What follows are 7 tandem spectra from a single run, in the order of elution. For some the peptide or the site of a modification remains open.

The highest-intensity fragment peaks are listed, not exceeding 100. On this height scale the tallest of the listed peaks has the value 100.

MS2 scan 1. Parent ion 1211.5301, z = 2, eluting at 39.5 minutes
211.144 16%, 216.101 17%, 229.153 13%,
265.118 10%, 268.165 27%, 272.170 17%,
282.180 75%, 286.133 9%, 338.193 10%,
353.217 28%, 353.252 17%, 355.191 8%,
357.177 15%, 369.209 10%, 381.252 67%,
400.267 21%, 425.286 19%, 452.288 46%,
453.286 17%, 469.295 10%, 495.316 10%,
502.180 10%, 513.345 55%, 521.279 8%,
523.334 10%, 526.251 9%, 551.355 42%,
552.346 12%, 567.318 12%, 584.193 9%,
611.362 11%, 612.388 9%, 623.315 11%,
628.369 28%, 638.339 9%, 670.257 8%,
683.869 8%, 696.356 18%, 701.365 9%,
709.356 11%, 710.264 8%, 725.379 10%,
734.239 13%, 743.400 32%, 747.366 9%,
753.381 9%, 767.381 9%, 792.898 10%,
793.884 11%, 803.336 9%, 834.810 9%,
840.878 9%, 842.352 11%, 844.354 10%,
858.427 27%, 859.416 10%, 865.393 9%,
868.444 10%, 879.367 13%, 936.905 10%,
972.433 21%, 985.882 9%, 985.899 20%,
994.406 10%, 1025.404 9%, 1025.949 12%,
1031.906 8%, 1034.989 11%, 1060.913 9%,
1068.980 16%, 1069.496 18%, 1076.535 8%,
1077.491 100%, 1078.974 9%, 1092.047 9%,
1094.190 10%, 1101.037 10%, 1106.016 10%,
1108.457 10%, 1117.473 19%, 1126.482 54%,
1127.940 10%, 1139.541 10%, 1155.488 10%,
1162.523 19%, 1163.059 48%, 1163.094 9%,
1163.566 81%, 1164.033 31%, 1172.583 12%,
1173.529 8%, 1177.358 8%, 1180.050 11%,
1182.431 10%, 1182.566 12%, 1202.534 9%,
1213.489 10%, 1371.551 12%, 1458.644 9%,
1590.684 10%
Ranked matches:
1) AVPIAVADEGESES(+79.97)EDDDLKPR: likely, 70%
2) AVPIAVADEGES(+79.97)ESEDDDLKPR: long shot, 25%
Protein: Ubiquitin carboxyl-terminal hydrolase 20 (USP20, Q9Y2K6); Location: 121-142; Precursor neutral mass: 2421.046 Da
Fragment ions (best match):
1077.491: y20-H3PO4++
282.180: internal PIA
381.252: b4
513.345: y4
1126.482: y20++
452.288: b5
551.355: b6
743.400: y6
628.369: y5
858.427: y7
268.165: b3
400.267: y3
972.433: y18-H3PO4++
985.899: y17++
1117.473: y20-H2O++
272.170: y2
353.252: a4
357.177: internal AVAD
611.362: y5-NH3
936.905: y17-H3PO4++
1139.541: b12
1458.644: y13-H3PO4
834.810: y14-NH3++
1202.534: p-H2O++

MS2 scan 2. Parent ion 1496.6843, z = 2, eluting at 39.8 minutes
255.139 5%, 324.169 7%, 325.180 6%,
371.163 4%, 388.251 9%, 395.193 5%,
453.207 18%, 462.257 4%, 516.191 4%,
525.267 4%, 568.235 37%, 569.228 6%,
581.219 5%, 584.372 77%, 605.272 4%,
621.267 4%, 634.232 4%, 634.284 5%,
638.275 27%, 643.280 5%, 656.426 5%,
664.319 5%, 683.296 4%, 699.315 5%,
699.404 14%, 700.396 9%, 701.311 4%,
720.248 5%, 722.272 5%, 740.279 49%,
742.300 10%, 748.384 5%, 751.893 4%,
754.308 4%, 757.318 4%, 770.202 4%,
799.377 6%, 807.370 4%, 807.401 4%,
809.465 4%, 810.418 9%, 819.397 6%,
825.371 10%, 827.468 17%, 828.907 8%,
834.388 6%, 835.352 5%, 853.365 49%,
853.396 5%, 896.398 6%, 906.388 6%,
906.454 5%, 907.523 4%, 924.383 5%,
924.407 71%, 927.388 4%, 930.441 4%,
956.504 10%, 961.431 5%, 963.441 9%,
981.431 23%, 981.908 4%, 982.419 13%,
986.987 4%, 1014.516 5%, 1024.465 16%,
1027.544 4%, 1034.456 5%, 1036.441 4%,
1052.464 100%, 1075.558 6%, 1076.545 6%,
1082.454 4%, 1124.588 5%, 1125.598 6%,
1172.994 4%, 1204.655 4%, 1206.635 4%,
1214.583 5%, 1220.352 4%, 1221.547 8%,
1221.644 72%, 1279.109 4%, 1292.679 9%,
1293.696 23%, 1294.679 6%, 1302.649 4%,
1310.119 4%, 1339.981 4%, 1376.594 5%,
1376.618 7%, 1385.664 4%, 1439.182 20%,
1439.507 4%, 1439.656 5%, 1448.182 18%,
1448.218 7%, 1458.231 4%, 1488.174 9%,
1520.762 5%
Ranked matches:
1) SHVEDGDIAGAPASS(+79.97)PEAPPAEQDPVQLK: toss-up, 55%
2) SHVEDGDIAGAPAS(+79.97)SPEAPPAEQDPVQLK: toss-up, 45%
Protein: Ribosome-binding protein 1 (RRBP1, Q9P2E9); Location: 1263-1291; Precursor neutral mass: 2991.354 Da
Fragment ions (best match):
1052.464: b11
584.372: y5
1221.644: y11
924.407: b9
853.365: b8
740.279: b7
568.235: b5
638.275: internal PPAEQD
981.431: b10
453.207: b4
827.468: y7
1024.465: a11
699.404: y6
825.371: a8
956.504: y8
1292.679: y12
388.251: y3
1488.174: p-NH3++
324.169: b3
1376.618: b15-H3PO4
1125.598: y10 iso1
834.388: y15-H2O++
906.388: b9-H2O
835.352: b8-H2O
395.193: internal PEAP
1124.588: y10
722.272: b7-H2O
1034.456: b11-H2O
1027.544: y9
809.465: y7-H2O

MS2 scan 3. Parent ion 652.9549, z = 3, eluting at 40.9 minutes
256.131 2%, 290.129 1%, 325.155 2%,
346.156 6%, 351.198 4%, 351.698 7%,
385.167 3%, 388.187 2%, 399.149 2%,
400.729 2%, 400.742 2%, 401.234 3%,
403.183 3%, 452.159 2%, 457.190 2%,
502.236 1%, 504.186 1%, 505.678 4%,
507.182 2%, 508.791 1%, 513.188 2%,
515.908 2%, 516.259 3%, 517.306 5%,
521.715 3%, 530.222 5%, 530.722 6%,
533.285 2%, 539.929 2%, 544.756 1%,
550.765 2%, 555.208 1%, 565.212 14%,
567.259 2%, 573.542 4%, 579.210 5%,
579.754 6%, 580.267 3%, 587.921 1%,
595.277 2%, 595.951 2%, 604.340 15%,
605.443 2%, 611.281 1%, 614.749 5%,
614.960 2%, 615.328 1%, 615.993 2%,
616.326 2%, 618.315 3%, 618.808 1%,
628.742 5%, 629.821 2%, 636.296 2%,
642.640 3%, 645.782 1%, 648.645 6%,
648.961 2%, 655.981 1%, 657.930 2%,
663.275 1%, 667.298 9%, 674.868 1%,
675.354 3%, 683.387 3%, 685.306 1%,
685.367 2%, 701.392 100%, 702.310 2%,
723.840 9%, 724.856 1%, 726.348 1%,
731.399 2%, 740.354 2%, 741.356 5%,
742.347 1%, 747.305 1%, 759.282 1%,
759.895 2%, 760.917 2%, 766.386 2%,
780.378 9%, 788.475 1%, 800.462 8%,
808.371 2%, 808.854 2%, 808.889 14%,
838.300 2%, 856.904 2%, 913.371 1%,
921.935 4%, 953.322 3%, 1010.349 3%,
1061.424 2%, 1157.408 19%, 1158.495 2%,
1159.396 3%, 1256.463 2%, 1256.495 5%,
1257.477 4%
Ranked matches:
1) SDKGS(+79.97)PGEDGFVPSALGTR: very likely, 95%
2) S(+79.97)DKGSPGEDGFVPSALGTR: long shot, 5%
Chemical formula: C79H126N23O33P; Theoretical neutral mass: 1955.8626 Da; Protein: EEF1A lysine methyltransferase 2 (EEF1AKMT2, Q5JPI9); Location: 17-35; Precursor neutral mass: 1955.843 Da
Fragment ions (best match):
701.392: y7
1157.408: b11
604.340: y6
800.462: y8
579.754: b12-H3PO4++
530.722: b11-H3PO4++ iso1
530.222: b11-H3PO4++
517.306: y5
579.210: b11++
1256.495: b12
628.742: b12++
505.678: b10++
351.198: y7++
953.322: b9
1010.349: b10
683.387: y7-H2O
1158.495: b12-H3PO4
399.149: internal PGED
388.187: b4
400.729: y8++
838.300: b8
611.281: b7-H3PO4
747.305: b15-H2O++

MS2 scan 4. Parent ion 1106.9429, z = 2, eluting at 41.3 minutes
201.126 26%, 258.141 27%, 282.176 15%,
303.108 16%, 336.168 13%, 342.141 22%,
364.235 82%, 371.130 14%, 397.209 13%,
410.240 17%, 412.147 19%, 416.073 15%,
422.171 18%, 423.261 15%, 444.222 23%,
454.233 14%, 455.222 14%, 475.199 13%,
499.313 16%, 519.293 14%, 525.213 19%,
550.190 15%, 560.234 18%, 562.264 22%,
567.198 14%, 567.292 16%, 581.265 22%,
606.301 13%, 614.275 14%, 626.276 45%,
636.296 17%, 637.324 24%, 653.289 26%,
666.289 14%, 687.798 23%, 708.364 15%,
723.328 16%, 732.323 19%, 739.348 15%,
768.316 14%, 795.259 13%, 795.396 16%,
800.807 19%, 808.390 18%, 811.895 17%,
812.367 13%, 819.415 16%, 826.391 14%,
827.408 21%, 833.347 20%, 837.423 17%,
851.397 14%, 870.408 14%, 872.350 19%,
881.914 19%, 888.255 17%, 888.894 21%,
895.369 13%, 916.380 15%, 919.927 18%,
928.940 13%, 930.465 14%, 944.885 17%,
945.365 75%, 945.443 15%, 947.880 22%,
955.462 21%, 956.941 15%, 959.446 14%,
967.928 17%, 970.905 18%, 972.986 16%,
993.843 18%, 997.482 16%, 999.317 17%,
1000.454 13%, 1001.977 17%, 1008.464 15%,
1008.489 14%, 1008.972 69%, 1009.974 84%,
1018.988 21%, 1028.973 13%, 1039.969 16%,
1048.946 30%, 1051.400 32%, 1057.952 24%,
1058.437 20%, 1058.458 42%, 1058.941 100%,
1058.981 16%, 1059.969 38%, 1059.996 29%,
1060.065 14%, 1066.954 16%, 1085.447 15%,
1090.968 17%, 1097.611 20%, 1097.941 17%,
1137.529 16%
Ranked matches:
1) IIHGSES(+79.97)MDS(+79.97)GISLDNSYK: toss-up, 55%
2) IIHGS(+79.97)ES(+79.97)MDSGISLDNSYK: long shot, 10%
3) IIHGS(+79.97)ESMDS(+79.97)GISLDNSYK: long shot, 10%
4) IIHGSESMDS(+79.97)GIS(+79.97)LDNSYK: long shot, 10%
5) none of these: long shot, 15%
Protein: Caspase-3 (CASP3, P42574); Location: 20-38; Precursor neutral mass: 2211.871 Da
Fragment ions (best match):
364.235: b3
626.276: y5
1058.458: p-H3PO4++ iso1
637.324: b6
1057.952: p-H3PO4++
993.843: y17++
808.390: y7-H2O
944.885: y17-H3PO4++
1097.941: p-H2O++
739.348: y6
826.391: y7
397.209: y3

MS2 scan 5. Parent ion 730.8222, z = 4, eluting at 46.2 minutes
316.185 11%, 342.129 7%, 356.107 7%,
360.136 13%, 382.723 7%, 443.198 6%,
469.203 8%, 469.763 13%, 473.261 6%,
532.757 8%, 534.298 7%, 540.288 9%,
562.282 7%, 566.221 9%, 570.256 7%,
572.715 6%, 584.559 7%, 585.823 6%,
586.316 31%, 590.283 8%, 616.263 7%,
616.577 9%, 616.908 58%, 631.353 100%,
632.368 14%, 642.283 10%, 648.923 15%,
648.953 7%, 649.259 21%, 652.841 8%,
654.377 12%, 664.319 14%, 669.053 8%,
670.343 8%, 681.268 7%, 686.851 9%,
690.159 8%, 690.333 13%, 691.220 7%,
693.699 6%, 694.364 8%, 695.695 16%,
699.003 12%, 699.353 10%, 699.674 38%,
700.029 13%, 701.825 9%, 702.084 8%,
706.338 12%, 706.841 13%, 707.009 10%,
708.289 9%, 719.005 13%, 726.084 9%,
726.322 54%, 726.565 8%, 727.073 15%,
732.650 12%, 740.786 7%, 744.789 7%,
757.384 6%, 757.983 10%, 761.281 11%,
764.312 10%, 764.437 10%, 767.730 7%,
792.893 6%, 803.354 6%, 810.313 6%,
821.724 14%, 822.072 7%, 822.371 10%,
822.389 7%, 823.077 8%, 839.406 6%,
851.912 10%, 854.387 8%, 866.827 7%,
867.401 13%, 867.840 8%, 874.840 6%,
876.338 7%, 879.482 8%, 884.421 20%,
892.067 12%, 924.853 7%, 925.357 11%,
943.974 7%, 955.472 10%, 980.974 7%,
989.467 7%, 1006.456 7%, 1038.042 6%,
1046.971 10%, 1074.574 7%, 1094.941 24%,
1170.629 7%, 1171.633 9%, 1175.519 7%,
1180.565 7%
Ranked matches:
1) TEEPASDKGS(+79.97)EAEAHMPPPFTPYVPR: toss-up, 50%
2) TEEPAS(+79.97)DKGSEAEAHMPPPFTPYVPR: toss-up, 40%
3) none of these: long shot, 10%
Protein: Mechanosensitive cation channel TMEM63A (TMEM63A, O94886); Location: 730-755; Precursor neutral mass: 2919.260 Da
Fragment ions (best match):
631.353: y5
726.322: p-H2O++++
1094.941: b20++
649.259: b18+++ iso1
648.923: b18+++
360.136: b3
706.338: p-H3PO4++++
316.185: y5++
1171.633: y10 iso1
616.577: b17+++
879.482: y7
854.387: y23+++
726.565: p-NH3++++
866.827: b16-H2O++
534.298: y4
681.268: b19+++
342.129: b3-H2O
1170.629: y10
585.823: y10++
810.313: b15++

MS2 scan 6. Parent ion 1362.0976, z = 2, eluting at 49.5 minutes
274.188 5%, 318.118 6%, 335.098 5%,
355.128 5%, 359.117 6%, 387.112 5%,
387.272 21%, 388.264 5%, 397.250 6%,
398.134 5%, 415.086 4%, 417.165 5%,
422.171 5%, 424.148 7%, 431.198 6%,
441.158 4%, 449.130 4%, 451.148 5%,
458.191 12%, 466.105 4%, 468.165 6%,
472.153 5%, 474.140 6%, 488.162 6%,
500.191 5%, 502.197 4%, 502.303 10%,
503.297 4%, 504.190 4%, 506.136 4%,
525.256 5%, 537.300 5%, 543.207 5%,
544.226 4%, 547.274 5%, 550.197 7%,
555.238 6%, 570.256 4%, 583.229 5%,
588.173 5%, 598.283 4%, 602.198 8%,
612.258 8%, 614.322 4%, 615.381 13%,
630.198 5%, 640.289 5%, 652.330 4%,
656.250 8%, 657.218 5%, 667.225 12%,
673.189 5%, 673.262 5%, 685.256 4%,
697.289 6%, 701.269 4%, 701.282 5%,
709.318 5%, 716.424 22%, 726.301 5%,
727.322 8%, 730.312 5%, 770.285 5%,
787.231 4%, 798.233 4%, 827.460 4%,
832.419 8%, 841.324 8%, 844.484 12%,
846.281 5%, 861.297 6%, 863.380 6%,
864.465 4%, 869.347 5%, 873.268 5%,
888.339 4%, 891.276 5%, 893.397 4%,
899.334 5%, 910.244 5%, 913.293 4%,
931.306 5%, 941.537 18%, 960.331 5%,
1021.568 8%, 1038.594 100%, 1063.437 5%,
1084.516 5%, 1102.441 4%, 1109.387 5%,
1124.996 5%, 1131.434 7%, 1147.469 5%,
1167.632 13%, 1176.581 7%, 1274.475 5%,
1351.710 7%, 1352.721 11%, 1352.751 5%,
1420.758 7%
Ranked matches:
1) VDENENC(+57.02)SSLGS(+79.97)PSEPPQTLDLVR: very likely, 90%
2) VDENENC(+57.02)SS(+79.97)LGSPSEPPQTLDLVR: long shot, 5%
Chemical formula: C108H176N31O47PS; Theoretical neutral mass: 2722.1793 Da; Protein: Regulation of nuclear pre-mRNA domain-containing protein 1A (RPRD1A, Q96P16); Location: 145-168; Precursor neutral mass: 2722.181 Da
Fragment ions (best match):
1038.594: y9
716.424: y6
387.272: y3
941.537: y8
1167.632: y10
615.381: y5
844.484: y7
458.191: b4
1352.721: y12 iso1
502.303: y4
1021.568: y9-NH3
1131.434: b10-NH3
1351.710: y12
1420.758: y13-H3PO4
861.297: b7
488.162: internal DENE
359.117: internal DEN
335.098: internal C(+57.02)SS
1124.996: y20-NH3++
931.306: b8-NH3
1084.516: y20-H3PO4++
274.188: y2
1274.475: b12-H3PO4
537.300: internal PPQTL
441.158: b4-NH3
652.330: internal PPQTLD
701.269: b6
827.460: y7-NH3

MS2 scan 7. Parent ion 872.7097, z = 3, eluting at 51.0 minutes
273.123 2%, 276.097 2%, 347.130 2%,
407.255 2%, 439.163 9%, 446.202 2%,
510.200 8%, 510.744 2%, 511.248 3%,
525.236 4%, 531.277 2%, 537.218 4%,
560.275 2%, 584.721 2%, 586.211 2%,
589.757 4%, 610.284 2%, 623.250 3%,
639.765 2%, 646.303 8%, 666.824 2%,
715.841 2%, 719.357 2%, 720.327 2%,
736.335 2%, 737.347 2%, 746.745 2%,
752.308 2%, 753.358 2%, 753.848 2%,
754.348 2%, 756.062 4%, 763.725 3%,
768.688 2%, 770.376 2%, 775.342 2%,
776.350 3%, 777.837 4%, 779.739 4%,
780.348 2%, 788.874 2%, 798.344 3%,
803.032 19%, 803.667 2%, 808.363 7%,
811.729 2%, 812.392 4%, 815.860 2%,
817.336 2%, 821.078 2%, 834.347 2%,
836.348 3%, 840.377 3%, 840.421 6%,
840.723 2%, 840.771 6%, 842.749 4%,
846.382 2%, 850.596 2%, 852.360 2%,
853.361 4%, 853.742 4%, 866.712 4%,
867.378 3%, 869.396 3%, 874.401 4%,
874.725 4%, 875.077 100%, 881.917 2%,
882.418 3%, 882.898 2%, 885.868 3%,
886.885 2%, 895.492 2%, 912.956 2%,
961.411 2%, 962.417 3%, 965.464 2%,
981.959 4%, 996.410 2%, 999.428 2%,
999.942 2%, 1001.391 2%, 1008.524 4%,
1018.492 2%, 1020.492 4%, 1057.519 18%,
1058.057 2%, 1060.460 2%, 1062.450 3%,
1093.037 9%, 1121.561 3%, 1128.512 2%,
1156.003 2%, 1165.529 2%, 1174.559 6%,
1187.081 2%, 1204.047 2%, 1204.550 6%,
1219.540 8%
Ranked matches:
1) IEDS(+79.97)EPHIPLIDDTDAEDDAPTK: very likely, 90%
Chemical formula: C107H167N26O48P; Theoretical neutral mass: 2615.1164 Da; Protein: Plasma membrane calcium-transporting ATPase 1 (ATP2B1, P20020); Location: 1152-1174; Precursor neutral mass: 2615.107 Da
Fragment ions:
646.303: y6
808.363: y15++
777.837: b13++
866.712: p-H2O+++
981.959: y18++
885.868: b15++
1062.450: y10
720.327: b12++
846.382: y8
961.411: y9
531.277: y5
1001.391: b8
775.342: y7

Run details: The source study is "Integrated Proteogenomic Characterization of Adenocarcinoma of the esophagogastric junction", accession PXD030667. The biological material was derived from Homo sapiens. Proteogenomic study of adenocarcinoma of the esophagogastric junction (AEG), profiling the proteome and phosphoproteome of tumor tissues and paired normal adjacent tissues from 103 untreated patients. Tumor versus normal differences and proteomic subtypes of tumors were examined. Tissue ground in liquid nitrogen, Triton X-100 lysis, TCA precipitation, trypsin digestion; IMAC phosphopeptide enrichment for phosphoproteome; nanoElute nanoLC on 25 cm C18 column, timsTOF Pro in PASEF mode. The proteins were cleaved with trypsin.